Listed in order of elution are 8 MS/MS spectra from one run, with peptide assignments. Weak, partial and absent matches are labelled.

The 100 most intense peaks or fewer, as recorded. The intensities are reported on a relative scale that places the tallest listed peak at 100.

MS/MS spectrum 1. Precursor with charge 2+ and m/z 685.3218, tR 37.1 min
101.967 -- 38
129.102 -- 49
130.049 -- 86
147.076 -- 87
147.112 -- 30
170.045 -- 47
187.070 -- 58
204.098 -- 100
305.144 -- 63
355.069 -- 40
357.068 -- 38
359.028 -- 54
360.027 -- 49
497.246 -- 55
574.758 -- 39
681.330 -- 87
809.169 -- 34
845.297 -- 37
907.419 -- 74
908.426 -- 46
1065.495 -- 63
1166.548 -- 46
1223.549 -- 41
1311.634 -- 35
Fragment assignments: 147.076 y1, 204.098 y2, 305.144 y3, 497.246 b5, 681.330 b7, 907.419 b9, 1065.495 b11, 1166.548 b12, 1223.549 b13, 130.049 y1-NH3, 187.070 y2-NH3, 574.758 b12-H2O²⁺, 908.426 b9 13C
Rank 1: RPGGEPSPEGTTGQ, 0.90
Theoretical neutral mass: 1368.6270 Da
Species: Homo sapiens
Cleavage: one end was not made by the enzyme

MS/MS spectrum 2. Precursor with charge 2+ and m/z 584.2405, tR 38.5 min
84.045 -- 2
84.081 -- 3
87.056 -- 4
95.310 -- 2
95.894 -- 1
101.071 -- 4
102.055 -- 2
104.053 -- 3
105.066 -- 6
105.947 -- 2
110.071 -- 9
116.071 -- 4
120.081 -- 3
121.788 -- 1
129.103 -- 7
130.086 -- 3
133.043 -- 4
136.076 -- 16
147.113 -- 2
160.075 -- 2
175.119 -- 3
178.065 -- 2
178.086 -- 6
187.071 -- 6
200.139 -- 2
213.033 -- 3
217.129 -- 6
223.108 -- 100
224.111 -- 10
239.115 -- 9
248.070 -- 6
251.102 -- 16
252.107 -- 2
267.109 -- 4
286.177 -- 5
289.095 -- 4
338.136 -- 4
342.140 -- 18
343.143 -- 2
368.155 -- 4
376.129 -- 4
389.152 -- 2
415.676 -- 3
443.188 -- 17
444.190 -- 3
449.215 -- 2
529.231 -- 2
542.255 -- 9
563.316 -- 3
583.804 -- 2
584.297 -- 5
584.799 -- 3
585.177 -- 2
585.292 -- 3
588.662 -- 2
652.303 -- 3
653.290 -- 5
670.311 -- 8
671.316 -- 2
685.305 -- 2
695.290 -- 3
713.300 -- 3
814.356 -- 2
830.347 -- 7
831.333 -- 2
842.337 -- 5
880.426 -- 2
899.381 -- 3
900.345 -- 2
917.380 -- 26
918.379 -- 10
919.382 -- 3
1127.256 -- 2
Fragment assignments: 342.140 y3, 443.188 y4, 542.255 y5, 670.311 y6, 830.347 y7, 415.676 y7²⁺, 917.380 y8, 251.102 b2, 338.136 b3, 187.071 y2-H2O, 652.303 y6-H2O, 653.290 y6-NH3, 900.345 y8-NH3, 223.108 a2, 239.115 int(TH), 248.070 int(SC(cam)), 267.109 int(HE), 289.095 int(C(cam)Q), 368.155 int(THE), 376.129 int(SC(cam)Q), 84.045 imm(E-H2O), 101.071 imm(Q), 102.055 imm(E), 110.071 imm(H), 133.043 imm(C(cam)), 136.076 imm(Y), 224.111 a2 13C, 252.107 b2 13C, 343.143 y3 13C, 444.190 y4 13C, 671.316 y6 13C, 918.379 y8 13C, 919.382 y8 13C2
Rank 1: SYSC(cam)QVTHEG, 0.99
Theoretical neutral mass: 1166.4662 Da
Cleavage: one end was not made by the enzyme

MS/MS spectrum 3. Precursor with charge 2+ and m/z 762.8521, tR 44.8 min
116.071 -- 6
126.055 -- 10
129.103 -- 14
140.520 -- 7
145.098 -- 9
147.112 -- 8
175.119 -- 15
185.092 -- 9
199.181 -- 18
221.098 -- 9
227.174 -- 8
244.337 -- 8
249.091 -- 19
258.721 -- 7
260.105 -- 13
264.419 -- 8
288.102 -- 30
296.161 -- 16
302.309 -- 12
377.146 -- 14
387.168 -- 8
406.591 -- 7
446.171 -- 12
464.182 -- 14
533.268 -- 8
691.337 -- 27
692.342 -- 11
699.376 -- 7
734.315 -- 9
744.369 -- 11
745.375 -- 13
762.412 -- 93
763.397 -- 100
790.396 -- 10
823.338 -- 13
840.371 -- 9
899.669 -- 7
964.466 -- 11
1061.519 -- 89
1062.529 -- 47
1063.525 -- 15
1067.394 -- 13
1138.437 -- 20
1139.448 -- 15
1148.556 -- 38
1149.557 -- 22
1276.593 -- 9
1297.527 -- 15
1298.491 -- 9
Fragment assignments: 175.119 y1, 533.268 y5, 691.337 y7, 790.396 y8, 964.466 y10, 1061.519 y11, 1148.556 y12, 1276.593 y13, 249.091 b2, 377.146 b3, 464.182 b4, 185.092 b2-CH4SO, 446.171 b4-H2O, 221.098 a2, 692.342 y7 13C, 1062.529 y11 13C, 1063.525 y11 13C2, 1149.557 y12 13C
Rank 1: M(ox)TQSPSSVSASVGDR, 0.99
Theoretical neutral mass: 1523.6886 Da
Cleavage: one end was not made by the enzyme

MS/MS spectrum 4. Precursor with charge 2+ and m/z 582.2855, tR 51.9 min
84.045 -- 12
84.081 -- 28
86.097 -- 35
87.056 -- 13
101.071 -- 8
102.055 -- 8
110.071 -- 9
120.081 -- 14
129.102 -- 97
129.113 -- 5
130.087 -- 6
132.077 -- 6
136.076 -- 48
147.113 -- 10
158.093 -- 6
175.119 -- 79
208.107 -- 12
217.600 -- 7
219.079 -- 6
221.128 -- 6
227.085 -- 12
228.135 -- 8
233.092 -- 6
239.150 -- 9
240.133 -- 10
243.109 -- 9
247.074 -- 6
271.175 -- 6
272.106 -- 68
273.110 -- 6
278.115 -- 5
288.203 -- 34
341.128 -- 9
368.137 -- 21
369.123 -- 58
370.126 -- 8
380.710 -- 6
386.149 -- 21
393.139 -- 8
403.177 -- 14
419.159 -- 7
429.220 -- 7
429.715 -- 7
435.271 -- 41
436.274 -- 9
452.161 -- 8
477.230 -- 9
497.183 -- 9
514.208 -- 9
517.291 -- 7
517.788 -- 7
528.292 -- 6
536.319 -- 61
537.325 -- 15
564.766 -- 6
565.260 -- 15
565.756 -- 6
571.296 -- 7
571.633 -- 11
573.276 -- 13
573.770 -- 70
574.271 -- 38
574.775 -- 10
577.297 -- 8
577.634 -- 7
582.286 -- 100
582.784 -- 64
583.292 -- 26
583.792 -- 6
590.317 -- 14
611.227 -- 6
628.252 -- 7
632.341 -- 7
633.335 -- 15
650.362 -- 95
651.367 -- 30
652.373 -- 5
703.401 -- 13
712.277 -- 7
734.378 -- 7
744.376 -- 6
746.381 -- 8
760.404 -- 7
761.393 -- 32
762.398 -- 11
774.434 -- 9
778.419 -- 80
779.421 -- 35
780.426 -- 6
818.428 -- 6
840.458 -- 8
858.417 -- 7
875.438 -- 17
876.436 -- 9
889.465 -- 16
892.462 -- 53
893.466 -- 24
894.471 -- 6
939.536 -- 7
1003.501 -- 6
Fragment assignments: 175.119 y1, 288.203 y2, 435.271 y3, 536.319 y4, 650.362 y5, 778.419 y6, 892.462 y7, 272.106 b2, 386.149 b3, 514.208 b4, 628.252 b5, 158.093 y1-NH3, 271.175 y2-NH3, 633.335 y5-NH3, 760.404 y6-H2O, 761.393 y6-NH3, 380.710 y6-H2O²⁺, 875.438 y7-NH3, 368.137 b3-H2O, 369.123 b3-NH3, 497.183 b4-NH3, 611.227 b5-NH3, 712.277 b6-NH3, 573.276 prec-H2O²⁺, 573.770 prec-NH3²⁺, 582.286 prec²⁺, 243.109 int(NQ), 84.045 imm(Q-NH3), 84.081 imm(K-NH3), 86.097 imm(L/I), 87.056 imm(N), 101.071 imm(Q), 120.081 imm(F), 129.113 imm(R), 273.110 b2 13C, 370.126 b3-NH3 13C, 436.274 y3 13C, 537.325 y4 13C, 574.271 prec-NH3²⁺ 13C, 574.775 prec-NH3²⁺ 13C2, 582.784 prec²⁺ 13C, 651.367 y5 13C, 652.373 y5 13C2, 762.398 y6-NH3 13C, 779.421 y6 13C, 780.426 y6 13C2, 876.436 y7-NH3 13C, 893.466 y7 13C, 894.471 y7 13C2
Rank 1: C(pyrocam)KNQNTFLR, 0.75 or something else, 0.25

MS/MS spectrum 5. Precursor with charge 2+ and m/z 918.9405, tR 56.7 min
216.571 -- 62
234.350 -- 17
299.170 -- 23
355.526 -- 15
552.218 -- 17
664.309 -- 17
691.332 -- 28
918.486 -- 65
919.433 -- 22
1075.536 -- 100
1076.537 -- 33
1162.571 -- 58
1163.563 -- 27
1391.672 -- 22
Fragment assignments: no assignments
Rank 1: unidentified

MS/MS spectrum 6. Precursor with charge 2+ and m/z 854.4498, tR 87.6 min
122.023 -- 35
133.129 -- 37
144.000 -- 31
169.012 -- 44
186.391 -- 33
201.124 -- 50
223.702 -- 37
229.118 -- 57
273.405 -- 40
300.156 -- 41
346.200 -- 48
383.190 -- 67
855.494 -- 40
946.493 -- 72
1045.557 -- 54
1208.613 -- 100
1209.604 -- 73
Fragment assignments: 946.493 y8, 1045.557 y9, 1208.613 y10, 229.118 b2, 300.156 b3, 383.190 b4-H2O, 201.124 a2
Rank 1: DLATVYVDVLK(cam)DSGR, 0.25 or DLATVYVD(cam)VLKDSGR, 0.05 or DLATVYVDVLKD(cam)SGR, 0.05 or something else, 0.65
The peaks do not settle the modification site.

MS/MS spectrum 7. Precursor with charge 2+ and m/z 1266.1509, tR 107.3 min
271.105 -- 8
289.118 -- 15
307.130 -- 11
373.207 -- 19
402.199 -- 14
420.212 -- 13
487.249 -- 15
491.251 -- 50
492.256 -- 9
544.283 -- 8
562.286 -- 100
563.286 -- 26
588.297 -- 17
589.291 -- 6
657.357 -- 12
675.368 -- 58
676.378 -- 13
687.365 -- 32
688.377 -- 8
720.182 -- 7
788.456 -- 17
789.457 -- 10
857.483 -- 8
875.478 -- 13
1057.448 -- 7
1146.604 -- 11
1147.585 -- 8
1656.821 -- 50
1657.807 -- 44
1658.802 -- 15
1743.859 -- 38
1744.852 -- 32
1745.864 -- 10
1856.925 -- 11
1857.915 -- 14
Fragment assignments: 373.207 y3, 487.249 y4, 588.297 y5, 687.365 y6, 857.483 y8, 1146.604 y11, 1656.821 y15, 1743.859 y16, 1856.925 y17, 307.130 b2, 420.212 b3, 491.251 b4, 562.286 b5, 675.368 b6, 788.456 b7, 875.478 b8, 289.118 b2-H2O, 402.199 b3-H2O, 544.283 b5-H2O, 657.357 b6-H2O, 492.256 b4 13C, 563.286 b5 13C, 676.378 b6 13C, 789.457 b7 13C, 1744.852 y16 13C, 1745.864 y16 13C2, 1857.915 y17 13C
Rank 1: (ac)-YTIAALLSPYSYSTTAVVTNPKE, 0.90
Theoretical neutral mass: 2530.2843 Da
Species: Homo sapiens

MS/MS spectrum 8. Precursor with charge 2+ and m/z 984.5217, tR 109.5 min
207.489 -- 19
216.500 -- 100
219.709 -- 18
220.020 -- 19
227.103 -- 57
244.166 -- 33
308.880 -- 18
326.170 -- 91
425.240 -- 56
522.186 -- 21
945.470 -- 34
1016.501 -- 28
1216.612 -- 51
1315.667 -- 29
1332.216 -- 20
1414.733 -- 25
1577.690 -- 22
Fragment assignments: 244.166 y2, 945.470 y8, 1016.501 y9, 1216.612 y11, 1315.667 y12, 1414.733 y13, 326.170 b3, 227.103 int(PE), 425.240 int(PEVV)
Rank 1: DIPEVVVSLAWDESLAPK, 0.90
Theoretical neutral mass: 1967.0252 Da
Cleavage: one end was not made by the enzyme

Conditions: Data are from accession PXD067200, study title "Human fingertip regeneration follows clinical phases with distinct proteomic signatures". The sample was obtained from Homo sapiens. Recorded for this sample: material: wound fluid; clinical group: fingertip amputation wound; treatment: silicone finger cap. Peptides were generated by digestion with trypsin. Tandem mass spectra were obtained on Q Exactive HF.